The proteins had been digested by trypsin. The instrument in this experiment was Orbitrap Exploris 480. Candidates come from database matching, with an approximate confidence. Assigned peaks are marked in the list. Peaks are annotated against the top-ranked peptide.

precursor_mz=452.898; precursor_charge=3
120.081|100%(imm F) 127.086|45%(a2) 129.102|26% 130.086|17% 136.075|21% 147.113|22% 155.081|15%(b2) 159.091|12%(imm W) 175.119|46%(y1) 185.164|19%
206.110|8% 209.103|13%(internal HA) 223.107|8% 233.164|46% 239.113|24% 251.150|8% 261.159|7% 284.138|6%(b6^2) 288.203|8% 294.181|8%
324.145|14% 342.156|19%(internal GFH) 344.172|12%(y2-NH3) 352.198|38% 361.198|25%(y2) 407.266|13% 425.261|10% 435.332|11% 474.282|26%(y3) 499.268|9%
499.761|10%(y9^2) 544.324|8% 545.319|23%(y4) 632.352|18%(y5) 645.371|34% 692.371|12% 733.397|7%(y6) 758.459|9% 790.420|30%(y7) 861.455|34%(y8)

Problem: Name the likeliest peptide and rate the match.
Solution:
1. GPGFHAGTSALWR - very high, 99%
Looks chimeric with: FITHLFK/2 at m/z 453.27, with 147.11 y1, 261.16 b2, 294.18 y2, 407.27 y3, 499.27 b4, 544.32 y4, 645.37 y5, 758.46 y6